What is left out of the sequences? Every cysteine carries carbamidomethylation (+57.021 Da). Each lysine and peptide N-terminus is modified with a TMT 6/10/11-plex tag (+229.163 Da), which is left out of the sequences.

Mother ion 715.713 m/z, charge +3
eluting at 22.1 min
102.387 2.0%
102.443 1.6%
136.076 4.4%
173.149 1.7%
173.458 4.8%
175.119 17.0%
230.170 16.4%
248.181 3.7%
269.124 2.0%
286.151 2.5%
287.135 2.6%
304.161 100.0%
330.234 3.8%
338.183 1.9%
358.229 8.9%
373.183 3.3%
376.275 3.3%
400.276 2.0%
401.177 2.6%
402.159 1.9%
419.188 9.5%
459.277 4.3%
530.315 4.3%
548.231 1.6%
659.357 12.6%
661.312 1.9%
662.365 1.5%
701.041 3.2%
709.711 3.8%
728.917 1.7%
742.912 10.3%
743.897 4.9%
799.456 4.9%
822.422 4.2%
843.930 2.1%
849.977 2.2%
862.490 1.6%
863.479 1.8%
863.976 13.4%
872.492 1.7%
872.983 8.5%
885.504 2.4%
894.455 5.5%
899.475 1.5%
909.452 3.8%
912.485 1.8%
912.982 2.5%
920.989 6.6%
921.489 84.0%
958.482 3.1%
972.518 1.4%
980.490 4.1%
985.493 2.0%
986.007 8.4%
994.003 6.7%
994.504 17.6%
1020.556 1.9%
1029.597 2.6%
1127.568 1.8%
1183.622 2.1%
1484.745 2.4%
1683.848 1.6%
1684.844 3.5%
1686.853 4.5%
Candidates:
- QTAEYSAFKLEN[+0.9840]ER | 99%
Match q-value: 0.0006
Protein: Outer dense fiber protein 2 (ODF2, Q5BJF6)
Residues: 497-510
Species: Homo sapiens
Measured neutral mass: 2144.117 Da
Residues the ladder does not order: none
Fragment annotation:
- 175.119: y1
- 304.161: y2
- 419.188: y3
- 548.231: y4
- 661.312: y5
- 662.365: y9++
- 743.897: y10++
- 1686.853: y12
- 843.930: y12++
- 894.455: y13++
- 358.229: b1
- 459.277: b2
- 530.315: b3
- 659.357: b4
- 822.422: b5
- 909.452: b6
- 980.490: b7
- 1127.568: b8
- 742.912: b9++
- 799.456: b10++
- 863.976: b11++
- 921.489: b12++
- 986.007: b13++
- 286.151: y2-H2O
- 287.135: y2-NH3
- 401.177: y3-H2O
- 402.159: y3-NH3
- 912.485: b12-H2O++
- 912.982: b12-NH3++
- 330.234: a1
- 709.711: precursor-H2O+++
- 136.076: Y immonium
- 230.170: tag ion

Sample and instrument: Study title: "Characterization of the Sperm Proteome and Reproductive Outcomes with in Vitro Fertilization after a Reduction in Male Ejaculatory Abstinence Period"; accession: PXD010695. Organism: Homo sapiens. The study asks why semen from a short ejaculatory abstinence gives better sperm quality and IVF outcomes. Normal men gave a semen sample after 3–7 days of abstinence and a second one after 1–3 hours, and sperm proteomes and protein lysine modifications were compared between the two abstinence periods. Recorded for this sample: material: sperm from semen; clinical group: normal. The protein sample was treated with trypsin for digestion. How were the spectra acquired? On Orbitrap Fusion, using HCD.